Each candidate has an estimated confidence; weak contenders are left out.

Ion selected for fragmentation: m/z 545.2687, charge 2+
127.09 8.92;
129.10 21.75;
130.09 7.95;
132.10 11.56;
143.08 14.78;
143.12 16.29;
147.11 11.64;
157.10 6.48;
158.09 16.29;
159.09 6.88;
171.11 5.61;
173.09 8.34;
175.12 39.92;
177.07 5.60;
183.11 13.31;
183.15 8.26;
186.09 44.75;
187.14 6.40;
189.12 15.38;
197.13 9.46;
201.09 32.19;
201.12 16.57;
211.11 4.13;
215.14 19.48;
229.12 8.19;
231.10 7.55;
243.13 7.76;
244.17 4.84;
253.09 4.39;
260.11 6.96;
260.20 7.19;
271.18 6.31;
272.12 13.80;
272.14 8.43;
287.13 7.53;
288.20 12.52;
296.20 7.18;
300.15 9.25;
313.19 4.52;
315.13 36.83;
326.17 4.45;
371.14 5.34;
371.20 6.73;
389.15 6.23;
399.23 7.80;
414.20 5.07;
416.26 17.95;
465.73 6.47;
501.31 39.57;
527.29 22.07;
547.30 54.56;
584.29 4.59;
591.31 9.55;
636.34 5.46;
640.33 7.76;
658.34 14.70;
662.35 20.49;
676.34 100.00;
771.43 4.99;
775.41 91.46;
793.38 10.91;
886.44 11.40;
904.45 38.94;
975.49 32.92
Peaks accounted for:
- y1+, 175.12
- y2+, 288.20
- y3+, 416.26
- y4+, 547.30
- y5+, 676.34
- y6+, 775.41
- y7+, 904.45
- y8+, 975.49
- b2+, 186.09
- b3+, 315.13
- b4+, 414.20
- y2-NH3+, 271.18
- y3-NH3+, 399.23
- y5-H2O+, 658.34
- y7-H2O+, 886.44
- a2+, 158.09
- a3+, 287.13
- int. AE-CO, 173.09
- int. AE, 201.09
- int. EV-CO, 201.12
- int. EV-H2O, 211.11
- int. EV, 229.12
- int. MQ, 260.11
- int. AEV, 300.15
- int. EMQ-H2O, 371.14
- int. EMQ, 389.15
Proposed sequence: [+43.0058]-AAEVEMQLR
How sure: very likely
Formula: C44H76N14O16S | Explained intensity: 61% | Bond coverage: 8 of 8 | Neutral mass: 1088.523 Da | Stretches of unproven order: none

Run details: The specimen is from Homo sapiens. Sample details: clinical group: histologically normal; time: adult; material: monocytes; extract: basic reversed-phase peptide fractionation; method: basic reversed-phase fractionation, LTQ Orbitrap Elite; fraction: 25. Digestion was done with trypsin. Precursor fragmentation: HCD.